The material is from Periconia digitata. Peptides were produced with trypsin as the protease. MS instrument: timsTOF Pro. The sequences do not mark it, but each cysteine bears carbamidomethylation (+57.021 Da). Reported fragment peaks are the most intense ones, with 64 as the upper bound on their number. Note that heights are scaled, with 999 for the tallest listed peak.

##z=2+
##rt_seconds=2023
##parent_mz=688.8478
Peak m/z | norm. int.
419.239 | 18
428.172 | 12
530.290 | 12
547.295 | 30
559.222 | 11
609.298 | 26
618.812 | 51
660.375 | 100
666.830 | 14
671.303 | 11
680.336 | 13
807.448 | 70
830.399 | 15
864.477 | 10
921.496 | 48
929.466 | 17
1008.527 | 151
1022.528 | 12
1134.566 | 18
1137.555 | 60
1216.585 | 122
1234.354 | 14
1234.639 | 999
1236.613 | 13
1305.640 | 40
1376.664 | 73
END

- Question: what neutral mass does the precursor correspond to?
  (m/z − 1.00728) × 2 = 1375.681 Da.

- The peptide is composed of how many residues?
  Residues: 12.

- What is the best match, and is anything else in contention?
  AAPESNFLQLMR (almost certain)

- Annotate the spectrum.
  1234.639 (y10), 1008.527 (y8), 1216.585 (y10-H2O), 660.375 (y5), 807.448 (y6), 1137.555 (y9), 921.496 (y7), 1305.640 (y11), 547.295 (y4), 609.298 (y10-NH3^2), 419.239 (y3), 830.399 (b8), 680.336 (precursor-NH3^2), 428.172 (int(PESN))